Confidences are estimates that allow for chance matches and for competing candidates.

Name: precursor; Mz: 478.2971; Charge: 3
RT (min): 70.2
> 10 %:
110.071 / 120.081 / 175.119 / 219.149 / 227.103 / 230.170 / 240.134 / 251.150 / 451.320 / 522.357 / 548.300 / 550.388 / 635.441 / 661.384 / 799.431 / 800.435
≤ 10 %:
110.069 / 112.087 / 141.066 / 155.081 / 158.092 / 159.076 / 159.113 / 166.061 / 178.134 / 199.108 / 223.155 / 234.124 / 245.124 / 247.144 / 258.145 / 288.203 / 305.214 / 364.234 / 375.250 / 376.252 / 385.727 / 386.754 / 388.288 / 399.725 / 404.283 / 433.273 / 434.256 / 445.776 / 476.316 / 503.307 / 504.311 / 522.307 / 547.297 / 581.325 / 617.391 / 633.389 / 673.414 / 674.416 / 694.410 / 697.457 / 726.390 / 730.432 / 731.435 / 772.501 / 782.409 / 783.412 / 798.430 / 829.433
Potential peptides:
- (+304.21)-QDIHLAK(+304.21) [almost certain]
Modifications: a TMTpro tag on the N-terminus and a TMTpro tag on K7
Molecular formula: C52[13C]14H111N13[15N]4O17
Error: -0.0 ppm
Residues the ladder does not order: none
Ions assigned: 110.071: immonium H, 548.300: b2+, 451.320: y1+, 661.384: b3+, 522.357: y2+, 635.441: y3+, 251.150: internal IH, 223.155: internal IH-CO, 633.389: a3+, 305.214: tag ion, 399.725: b4++, 433.273: b1+, 386.754: y4++, 772.501: y4+, 364.234: internal IHL

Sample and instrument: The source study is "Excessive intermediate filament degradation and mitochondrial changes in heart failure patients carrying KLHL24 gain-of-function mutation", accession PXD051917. This sample is of Homo sapiens origin. The digest was prepared with trypsin. Fragmentation was carried out by HCD, with Orbitrap Exploris 480 as the instrument.